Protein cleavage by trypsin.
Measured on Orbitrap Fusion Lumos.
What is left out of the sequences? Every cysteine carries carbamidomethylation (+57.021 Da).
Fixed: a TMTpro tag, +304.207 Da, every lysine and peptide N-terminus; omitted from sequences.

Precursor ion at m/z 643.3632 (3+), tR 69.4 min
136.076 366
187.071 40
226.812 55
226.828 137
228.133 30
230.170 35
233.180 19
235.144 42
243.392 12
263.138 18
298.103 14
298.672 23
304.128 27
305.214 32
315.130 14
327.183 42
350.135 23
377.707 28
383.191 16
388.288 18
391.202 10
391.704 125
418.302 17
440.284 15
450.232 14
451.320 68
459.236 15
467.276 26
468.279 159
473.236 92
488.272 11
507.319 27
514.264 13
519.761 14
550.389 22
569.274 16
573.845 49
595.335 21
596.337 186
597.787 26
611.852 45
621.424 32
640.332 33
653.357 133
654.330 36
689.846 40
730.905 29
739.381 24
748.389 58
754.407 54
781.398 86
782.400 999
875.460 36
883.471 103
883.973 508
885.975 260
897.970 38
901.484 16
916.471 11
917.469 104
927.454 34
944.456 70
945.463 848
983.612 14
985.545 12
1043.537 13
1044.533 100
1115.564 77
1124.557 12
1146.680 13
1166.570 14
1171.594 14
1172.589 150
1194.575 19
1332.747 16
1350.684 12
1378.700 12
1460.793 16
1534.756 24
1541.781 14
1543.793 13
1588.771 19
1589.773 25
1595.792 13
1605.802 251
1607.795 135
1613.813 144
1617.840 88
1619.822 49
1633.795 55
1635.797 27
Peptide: no confident match